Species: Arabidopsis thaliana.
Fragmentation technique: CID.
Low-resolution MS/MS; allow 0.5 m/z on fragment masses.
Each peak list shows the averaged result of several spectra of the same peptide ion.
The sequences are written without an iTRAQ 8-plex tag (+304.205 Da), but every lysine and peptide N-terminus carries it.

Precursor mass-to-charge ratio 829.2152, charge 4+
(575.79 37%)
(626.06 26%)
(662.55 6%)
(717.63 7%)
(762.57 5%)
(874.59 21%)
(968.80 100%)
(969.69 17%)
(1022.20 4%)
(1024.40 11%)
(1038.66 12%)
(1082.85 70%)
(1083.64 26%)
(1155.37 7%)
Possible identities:
#1 DIEVLYLVEPIDEVAIQNLQTYK: tentative, 60%
Fragment annotation: {"968.80": "y(14)^2", "1082.85": "y(16)^2 +VE", "662.55": "b(3) +DIE", "874.59": "b(5) +VL", "575.79": "b(7)^2 +YL", "1024.40": "y(15)-H2O^2 or y(15)-NH3^2"}